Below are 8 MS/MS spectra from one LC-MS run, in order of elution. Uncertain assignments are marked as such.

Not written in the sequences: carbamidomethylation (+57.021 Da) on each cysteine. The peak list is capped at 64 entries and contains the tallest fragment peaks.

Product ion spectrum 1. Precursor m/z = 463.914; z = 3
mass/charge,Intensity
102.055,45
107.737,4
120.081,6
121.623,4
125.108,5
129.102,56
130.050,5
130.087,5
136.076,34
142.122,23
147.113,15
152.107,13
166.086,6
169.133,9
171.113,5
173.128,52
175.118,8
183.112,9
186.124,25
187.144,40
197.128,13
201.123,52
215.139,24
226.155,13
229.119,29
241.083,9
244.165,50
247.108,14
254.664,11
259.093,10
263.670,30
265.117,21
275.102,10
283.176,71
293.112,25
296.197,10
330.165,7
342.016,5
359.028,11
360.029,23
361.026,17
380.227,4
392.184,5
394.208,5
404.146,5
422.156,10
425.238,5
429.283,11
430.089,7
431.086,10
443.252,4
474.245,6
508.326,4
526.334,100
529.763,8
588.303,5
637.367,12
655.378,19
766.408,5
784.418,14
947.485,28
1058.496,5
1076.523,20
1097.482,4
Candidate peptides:
  LTVEYEEPGKPK (high, 99%)
Intensity explained: 82%
Protein: Plasma membrane ATPase (ASPBRDRAFT_131155, A0A1L9UCL1)
What each peak is:
102.055 → imm(E)
129.102 → y1-H2O
130.087 → y1-NH3
136.076 → imm(Y)
147.113 → y1
173.128 → int TV-CO
183.112 → int TV-H2O
186.124 → int GK
187.144 → a2
197.128 → b2-H2O
201.123 → int TV
215.139 → b2
226.155 → y2-H2O
229.119 → int VE
241.083 → int EE-H2O
244.165 → y2
259.093 → int EE
263.670 → y5++
265.117 → int EY-CO
275.102 → int EY-H2O
283.176 → int PGK
293.112 → int EY
296.197 → b3-H2O
330.165 → int TVE
380.227 → int PGKP
392.184 → int VEY
404.146 → int EYE-H2O
422.156 → int EYE
425.238 → b4-H2O
429.283 → y4
443.252 → b4
474.245 → y8++
526.334 → y5
529.763 → y9-H2O++
588.303 → y10++
637.367 → y6-H2O
655.378 → y6
766.408 → y7-H2O
784.418 → y7
947.485 → y8
1076.523 → y9

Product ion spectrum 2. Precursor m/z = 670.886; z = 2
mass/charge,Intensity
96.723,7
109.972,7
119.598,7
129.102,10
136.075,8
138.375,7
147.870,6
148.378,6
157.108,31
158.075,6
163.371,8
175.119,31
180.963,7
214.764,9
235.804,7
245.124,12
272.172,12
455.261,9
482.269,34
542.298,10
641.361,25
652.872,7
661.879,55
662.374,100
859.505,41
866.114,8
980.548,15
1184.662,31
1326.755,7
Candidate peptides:
  RPLDTVAVGAVSR (fairly high, 90%)
Intensity explained: 69%
Protein: DDHD domain-containing protein (ASPBRDRAFT_44431, A0A1L9UIG8)
What each peak is:
157.108 → y1-H2O
175.119 → y1
245.124 → y2-NH3
455.261 → b9++
482.269 → b4
661.879 → prec-H2O++
662.374 → prec-NH3++
859.505 → y9
980.548 → b10
1184.662 → y12

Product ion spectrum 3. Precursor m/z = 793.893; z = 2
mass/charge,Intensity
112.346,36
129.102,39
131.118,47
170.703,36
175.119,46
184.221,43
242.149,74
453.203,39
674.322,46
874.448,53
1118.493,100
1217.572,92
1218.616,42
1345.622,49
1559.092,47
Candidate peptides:
  LQQVDESIDQANAR (fairly high, 90%)
Intensity explained: 58%
Protein: Structural maintenance of chromosomes protein (ASPBRDRAFT_51932, A0A1L9UXG0)
What each peak is:
175.119 → y1
242.149 → b2
674.322 → y6
874.448 → y8
1118.493 → y10
1217.572 → y11
1345.622 → y12

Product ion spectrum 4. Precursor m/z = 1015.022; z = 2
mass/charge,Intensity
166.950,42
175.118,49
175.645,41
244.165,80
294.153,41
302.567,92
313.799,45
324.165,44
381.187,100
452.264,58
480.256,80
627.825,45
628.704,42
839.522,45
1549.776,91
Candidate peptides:
  SVHGVPGDYNLAALDYLPK (low, 60%)
What each peak is:
244.165 → y2
294.153 → int VHG
324.165 → b3
381.187 → b4
452.264 → a5
480.256 → b5
1549.776 → y14

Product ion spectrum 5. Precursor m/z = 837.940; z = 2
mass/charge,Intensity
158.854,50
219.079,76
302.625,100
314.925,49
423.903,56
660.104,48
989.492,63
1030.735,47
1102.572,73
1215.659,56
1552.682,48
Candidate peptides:
  SMLQILEEIRADEK (fairly high, 90%)
Intensity explained: 40%
Protein: HypA-like protein (ASPBRDRAFT_45694, A0A1L9UCH5)
What each peak is:
219.079 → b2
989.492 → y8
1102.572 → y9
1215.659 → y10

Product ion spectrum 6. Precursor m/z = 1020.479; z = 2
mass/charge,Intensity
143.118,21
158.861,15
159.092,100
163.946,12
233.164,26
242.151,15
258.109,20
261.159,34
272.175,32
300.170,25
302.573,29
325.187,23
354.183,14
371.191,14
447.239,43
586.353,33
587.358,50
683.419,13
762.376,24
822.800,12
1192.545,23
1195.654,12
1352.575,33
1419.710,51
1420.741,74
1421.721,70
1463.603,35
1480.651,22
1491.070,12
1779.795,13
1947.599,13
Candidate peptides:
  FIWIQCDLSDWEQTAK (fairly high, 90%)
Intensity explained: 36%
Protein: Retinol dehydrogenase 12 (ASPBRDRAFT_162852, A0A1L9U648)
What each peak is:
159.092 → imm(W)
233.164 → a2
261.159 → b2
447.239 → b3
762.376 → y6
1192.545 → y10
1352.575 → y11
1463.603 → y12-NH3
1779.795 → y14

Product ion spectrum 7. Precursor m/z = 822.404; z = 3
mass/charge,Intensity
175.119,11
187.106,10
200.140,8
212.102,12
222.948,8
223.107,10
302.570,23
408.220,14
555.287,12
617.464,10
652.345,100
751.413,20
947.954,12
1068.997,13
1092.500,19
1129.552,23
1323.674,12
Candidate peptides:
  AGTVWVNSYNMLSYQVPFGGFK (fairly high, 90%)
Intensity explained: 67%
Protein: Aldehyde dehydrogenase (ASPBRDRAFT_194438, A0A1L9UPC5)
What each peak is:
212.102 → b3-H2O
408.220 → y4
555.287 → y5
652.345 → y6
751.413 → y7
1068.997 → y18++
1092.500 → b10
1129.552 → y10

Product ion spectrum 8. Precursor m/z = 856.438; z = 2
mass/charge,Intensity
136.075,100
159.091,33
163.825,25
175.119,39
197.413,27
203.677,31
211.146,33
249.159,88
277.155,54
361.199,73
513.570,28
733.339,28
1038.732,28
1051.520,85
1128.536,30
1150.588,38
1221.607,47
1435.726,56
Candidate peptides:
  YIVDAVADIYIDWR (fairly high, 90%)
Intensity explained: 67%
Protein: Glutathione S-transferase (ASPBRDRAFT_126401, A0A1L9UJC9)
What each peak is:
136.075 → imm(Y)
159.091 → imm(W)
175.119 → y1
249.159 → a2
277.155 → b2
361.199 → y2
1051.520 → y8
1150.588 → y9
1435.726 → y12

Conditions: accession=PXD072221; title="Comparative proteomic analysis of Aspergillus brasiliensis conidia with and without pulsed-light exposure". Organism of origin: Aspergillus brasiliensis CBS 101740. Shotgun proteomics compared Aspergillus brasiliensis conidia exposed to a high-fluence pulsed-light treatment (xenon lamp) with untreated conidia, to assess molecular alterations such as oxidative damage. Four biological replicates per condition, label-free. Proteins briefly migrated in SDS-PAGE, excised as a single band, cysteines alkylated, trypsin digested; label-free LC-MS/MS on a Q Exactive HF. Conditions of this sample: strain: CBS 101740; material: conidia; treatment: pulsed light; dose: 1.24 J/cm2. Protease for the digest: trypsin. MS instrument: Q Exactive HF.